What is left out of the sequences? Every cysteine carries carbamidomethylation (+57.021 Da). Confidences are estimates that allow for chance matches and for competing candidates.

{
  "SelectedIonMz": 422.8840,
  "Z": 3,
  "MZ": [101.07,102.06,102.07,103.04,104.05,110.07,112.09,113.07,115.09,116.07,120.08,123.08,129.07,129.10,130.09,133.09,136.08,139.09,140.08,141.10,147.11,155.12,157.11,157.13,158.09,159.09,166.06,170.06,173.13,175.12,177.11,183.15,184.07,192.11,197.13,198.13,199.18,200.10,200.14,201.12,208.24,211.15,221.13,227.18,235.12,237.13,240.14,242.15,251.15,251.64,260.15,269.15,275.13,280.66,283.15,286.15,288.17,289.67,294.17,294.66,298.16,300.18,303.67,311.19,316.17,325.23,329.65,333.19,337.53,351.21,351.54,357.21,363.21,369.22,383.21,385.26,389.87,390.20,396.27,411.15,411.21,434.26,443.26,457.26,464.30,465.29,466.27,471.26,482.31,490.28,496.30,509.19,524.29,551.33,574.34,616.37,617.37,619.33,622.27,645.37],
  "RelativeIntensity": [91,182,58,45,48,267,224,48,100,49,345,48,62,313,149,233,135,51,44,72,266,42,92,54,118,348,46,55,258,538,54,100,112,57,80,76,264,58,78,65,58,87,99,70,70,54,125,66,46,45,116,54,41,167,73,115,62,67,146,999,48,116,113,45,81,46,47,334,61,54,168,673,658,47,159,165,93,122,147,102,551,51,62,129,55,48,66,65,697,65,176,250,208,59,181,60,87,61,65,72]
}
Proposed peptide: S[Phospho]RGQIAGAIWK
Probability: 99%
Close rivals: none
Mods: phosphorylation on S1
Formula: C53H88N17O17P
Bond coverage: 5 of 10
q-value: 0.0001
From protein: Exocyst complex component Sec3 (NCU09869, V5IM27)
Species: Neurospora crassa
Observed mass: 1265.630 Da
Residues whose order the peaks leave open: S1-Q4, G7-I9
Assignments: 411.21 [b4-H3PO4], 159.09 [immonium W], 333.19 [y2], 129.10 [y1-H2O], 147.11 [y1], 509.19 [b4], 112.09 [immonium R-NH3], 524.29 [b5-H3PO4], 574.34 [y5], 130.09 [y1-NH3], 101.07 [immonium Q], 316.17 [y2-NH3], 283.15 [b3-H3PO4], 645.37 [y6], 622.27 [b5]

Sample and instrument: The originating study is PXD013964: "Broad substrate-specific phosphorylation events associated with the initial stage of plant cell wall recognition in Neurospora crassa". The sample material stems from Neurospora crassa. The protease here was trypsin. Spectra were acquired on Q Exactive.